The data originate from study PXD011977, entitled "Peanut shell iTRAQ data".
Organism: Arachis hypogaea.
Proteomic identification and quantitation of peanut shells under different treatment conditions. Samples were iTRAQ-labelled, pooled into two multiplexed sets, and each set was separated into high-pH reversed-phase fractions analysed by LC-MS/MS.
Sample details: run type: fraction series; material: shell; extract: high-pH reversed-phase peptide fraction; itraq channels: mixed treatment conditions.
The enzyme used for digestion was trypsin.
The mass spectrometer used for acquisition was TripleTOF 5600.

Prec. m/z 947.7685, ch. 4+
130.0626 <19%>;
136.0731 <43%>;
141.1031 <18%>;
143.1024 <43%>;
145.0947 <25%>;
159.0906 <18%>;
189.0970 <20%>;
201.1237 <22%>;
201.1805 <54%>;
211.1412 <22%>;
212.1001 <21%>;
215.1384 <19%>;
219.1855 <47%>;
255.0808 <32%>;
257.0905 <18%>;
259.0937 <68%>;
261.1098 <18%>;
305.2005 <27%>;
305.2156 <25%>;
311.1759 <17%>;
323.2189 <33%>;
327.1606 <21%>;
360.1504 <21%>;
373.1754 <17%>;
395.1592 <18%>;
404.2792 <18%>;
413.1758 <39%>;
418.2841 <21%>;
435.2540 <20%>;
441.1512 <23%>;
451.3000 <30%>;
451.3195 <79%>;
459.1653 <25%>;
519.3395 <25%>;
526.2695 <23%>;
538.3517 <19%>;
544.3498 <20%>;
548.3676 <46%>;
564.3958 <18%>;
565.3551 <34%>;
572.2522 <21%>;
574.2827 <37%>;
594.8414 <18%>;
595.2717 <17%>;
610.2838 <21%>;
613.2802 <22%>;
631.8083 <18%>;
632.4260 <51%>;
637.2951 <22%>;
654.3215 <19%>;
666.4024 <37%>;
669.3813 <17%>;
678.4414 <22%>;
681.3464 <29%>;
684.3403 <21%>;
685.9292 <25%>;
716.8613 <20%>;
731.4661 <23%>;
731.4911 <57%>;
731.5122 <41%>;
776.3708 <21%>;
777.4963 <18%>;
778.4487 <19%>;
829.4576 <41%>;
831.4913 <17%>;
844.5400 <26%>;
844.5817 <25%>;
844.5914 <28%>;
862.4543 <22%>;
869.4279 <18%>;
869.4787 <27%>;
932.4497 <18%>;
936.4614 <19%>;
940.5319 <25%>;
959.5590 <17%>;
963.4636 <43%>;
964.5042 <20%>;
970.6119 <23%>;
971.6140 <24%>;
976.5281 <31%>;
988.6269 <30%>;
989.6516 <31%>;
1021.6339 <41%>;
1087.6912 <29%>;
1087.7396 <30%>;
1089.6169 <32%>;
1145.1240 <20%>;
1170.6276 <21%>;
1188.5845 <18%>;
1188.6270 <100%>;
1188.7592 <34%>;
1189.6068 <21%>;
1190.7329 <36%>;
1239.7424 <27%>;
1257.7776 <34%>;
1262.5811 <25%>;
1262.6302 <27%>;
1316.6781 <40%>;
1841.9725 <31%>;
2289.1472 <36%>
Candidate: [iTRAQ8plex]-TLLVLSGVTSLETLQSPNNSIQPDFYTNK[iTRAQ8plex] - 99%
Mods: an iTRAQ 8-plex tag on the N-terminus and an iTRAQ 8-plex tag on K29
Molecular formula: C155[13C]14H275N41[15N]2O54
Error: -1.5 ppm
Matched intensity: 29%
Neutral mass: 3787.045 Da
Peak assignments: y7+ = 1188.6270, y1+ = 451.3195, b4+ = 731.4911, b3+ = 632.4260, immonium Y = 136.0731, y4+ = 829.4576, y8+ = 1316.6781, SPNN internal = 413.1758, y3+ = 666.4024, y2+ = 565.3551, b9+ = 1188.7592, b10-H2O+ = 1257.7776, y5+ = 976.5281, b7+ = 988.6269, b8+ = 1087.6912, b2+ = 519.3395, b5+ = 844.5817, b7-H2O+ isotope = 971.6140, b7-H2O+ = 970.6119, PDF internal = 360.1504, y7-H2O+ = 1170.6276